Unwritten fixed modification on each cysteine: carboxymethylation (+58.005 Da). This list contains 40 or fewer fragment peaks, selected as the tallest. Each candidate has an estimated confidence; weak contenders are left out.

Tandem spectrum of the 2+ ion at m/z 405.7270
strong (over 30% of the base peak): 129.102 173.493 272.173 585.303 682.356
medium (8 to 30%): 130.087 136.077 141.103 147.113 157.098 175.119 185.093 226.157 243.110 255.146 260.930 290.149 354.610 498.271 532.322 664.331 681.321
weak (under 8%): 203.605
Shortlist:
* KPSPEPR: 99%
Chemical formula: C35H59N11O11 | Calculated monoisotopic mass: 809.4396 Da | Bond coverage: 5 of 6 | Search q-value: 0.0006 | Organism: Homo sapiens | Precursor neutral mass: 809.439 Da
Matched peaks:
y6	682.356
y2	272.173
y5	585.303
y4	498.271
y1	175.119
b2	226.157
y2-17	255.146
int PS	185.093
int PS-28	157.098

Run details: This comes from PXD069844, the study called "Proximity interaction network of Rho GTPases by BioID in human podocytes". The biological material was derived from Homo sapiens. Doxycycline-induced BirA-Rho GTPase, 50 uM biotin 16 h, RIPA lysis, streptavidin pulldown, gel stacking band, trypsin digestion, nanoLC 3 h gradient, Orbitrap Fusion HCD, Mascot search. The proteins were cleaved with trypsin. The spectra were recorded on Orbitrap Fusion.